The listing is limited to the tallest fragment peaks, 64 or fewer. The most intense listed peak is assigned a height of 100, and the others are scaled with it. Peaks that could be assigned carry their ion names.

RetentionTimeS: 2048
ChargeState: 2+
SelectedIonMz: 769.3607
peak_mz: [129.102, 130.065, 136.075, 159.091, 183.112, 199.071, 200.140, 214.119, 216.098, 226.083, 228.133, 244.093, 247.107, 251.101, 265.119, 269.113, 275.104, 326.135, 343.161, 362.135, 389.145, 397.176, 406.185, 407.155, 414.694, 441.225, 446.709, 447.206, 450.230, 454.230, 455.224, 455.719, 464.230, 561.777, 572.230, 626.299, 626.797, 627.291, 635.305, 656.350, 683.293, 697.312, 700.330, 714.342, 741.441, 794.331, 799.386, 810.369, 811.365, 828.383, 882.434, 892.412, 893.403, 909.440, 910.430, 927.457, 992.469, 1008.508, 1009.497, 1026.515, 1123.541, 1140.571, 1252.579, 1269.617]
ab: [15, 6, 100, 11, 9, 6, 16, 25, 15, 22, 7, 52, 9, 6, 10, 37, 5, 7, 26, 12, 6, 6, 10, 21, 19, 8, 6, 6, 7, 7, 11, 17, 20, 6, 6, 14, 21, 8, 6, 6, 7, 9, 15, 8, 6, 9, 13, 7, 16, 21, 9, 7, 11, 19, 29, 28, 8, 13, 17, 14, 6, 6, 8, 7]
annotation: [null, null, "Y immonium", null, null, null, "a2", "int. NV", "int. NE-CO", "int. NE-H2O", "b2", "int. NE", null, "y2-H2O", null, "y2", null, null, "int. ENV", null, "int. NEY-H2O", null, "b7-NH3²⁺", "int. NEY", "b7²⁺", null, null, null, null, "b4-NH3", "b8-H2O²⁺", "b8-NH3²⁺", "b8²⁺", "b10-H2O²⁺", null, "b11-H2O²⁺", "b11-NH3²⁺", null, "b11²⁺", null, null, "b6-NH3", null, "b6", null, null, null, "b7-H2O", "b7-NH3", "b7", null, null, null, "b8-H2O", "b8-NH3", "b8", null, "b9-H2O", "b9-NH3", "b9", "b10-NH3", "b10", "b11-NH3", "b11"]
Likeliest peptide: QVKDNENVVNEYS
Estimated probability: 0.98
Mods: none | Theoretical neutral mass: 1536.7056 Da | Intensity explained: 75% | Backbone bonds with an ion: 7 of 12 | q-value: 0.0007 | Protein match: Fibrinogen beta chain (FGB, P02675) | Location: 161-173 | Neutral mass: 1536.707 Da | Peptide ends: one end was not made by the enzyme

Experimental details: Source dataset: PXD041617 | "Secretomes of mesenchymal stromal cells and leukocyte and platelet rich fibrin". Sample species: Homo sapiens. Recorded for this sample: material: L-PRF conditioned medium; extract: conditioned medium, 3 kDa ultrafiltration. Peptides were generated by digestion with trypsin. Spectra from LTQ Orbitrap Elite, fragmentation method HCD.